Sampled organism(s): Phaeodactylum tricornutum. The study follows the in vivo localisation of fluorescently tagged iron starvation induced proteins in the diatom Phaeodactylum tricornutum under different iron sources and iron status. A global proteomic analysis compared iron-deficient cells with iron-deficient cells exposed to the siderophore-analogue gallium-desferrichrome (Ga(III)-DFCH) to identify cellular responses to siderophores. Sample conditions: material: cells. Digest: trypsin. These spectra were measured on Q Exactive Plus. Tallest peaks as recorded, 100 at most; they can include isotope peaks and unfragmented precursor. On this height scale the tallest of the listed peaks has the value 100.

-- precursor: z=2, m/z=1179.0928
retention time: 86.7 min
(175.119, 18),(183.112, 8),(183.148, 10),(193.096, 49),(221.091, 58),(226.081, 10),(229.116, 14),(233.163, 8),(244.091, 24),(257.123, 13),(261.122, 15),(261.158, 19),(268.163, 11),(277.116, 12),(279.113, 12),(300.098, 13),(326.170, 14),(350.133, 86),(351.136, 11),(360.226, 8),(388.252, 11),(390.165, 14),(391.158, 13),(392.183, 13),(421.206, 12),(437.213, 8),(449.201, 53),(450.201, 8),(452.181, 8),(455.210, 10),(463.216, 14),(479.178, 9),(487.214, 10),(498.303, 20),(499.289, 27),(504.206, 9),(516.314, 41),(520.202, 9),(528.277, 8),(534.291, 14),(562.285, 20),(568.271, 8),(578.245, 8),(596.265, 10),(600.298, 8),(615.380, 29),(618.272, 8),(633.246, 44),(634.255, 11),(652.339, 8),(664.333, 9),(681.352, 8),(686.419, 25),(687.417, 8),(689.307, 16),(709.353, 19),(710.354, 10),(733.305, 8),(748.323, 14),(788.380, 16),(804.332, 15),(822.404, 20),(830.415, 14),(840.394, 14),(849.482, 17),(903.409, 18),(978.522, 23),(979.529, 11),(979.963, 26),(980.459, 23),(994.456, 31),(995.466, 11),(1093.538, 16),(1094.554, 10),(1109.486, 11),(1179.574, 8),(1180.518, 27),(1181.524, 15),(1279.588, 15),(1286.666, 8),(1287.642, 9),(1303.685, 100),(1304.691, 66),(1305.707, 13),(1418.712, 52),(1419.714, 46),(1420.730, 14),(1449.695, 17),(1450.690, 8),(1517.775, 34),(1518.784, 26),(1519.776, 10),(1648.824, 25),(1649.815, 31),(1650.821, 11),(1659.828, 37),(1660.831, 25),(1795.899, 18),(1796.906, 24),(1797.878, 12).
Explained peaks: y3 (388.252), y4 (516.314), y5 (615.380), y6 (686.419), y7 (849.482), y8 (978.522), y9 (1093.538), y11 (1303.685), y11 2+ (652.339), y12 (1418.712), y13 (1517.775), y14 (1648.824), y15 (1795.899), b2 (221.091), b3 (350.133), b4 (449.201), b5 (562.285), b6 (709.353), b7 (840.394), y4-H2O (498.303), y4-NH3 (499.289), y11-NH3 (1286.666), a2 (193.096), a4 (421.206), a5 (534.291), int(EV) (229.116), int(LF-CO) (233.163), int(QQ) (257.123), int(LF) (261.158), int(FM) (279.113), int(DPI) (326.170), int(VLF) (360.226), int(YEV) (392.183), int(PIDE) (455.210), int(EYAV) (463.216), int(DEYA) (479.178), int(PIDEY) (618.272), int(PIDEYA) (689.307), b3 isotope (351.136), b4 isotope (450.201), y6 isotope (687.417), b6 isotope (710.354), y8 isotope (979.529), y11 isotope (1304.691), y12 isotope (1419.714), y13 isotope (1518.784), y13 2nd isotope (1519.776), y14 isotope (1649.815), y14 2nd isotope (1650.821), y15 isotope (1796.906)
Leading candidate: GYEVLFMVDPIDEYAVQQLK [firm]
Molecular formula: C109H165N23O33S | Explained intensity: 62% | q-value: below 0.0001 | Taxon: Phaeodactylum tricornutum | Neutral mass: 2356.171 Da | Order not fixed by the main ion series: G1-Y2, P10-I11, Q18-K20